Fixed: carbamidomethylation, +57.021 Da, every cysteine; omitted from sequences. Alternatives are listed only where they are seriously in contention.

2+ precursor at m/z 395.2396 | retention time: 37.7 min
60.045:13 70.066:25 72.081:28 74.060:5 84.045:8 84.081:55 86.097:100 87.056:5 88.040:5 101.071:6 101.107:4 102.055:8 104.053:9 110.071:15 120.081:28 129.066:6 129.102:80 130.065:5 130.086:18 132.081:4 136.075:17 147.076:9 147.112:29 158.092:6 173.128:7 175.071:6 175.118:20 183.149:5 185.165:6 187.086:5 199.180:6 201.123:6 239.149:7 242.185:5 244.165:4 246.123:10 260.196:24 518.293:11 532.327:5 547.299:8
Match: SSELLLK
ID confidence: fairly high
Matched intensity: 58%
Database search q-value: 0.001
Measured neutral mass: 788.465 Da
Fragment annotation: 60.045 = a1, 84.045 = imm. E-H2O, 84.081 = imm. K-NH3, 86.097 = imm. L/I, 101.107 = imm. K, 102.055 = imm. E, 129.102 = y1-H2O, 130.086 = y1-NH3, 147.076 = a2, 147.112 = y1, 175.071 = b2, 242.185 = y2-H2O, 260.196 = y2

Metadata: Derived from Nasonia vitripennis. Protein cleavage by trypsin. Instrument = Q Exactive HF.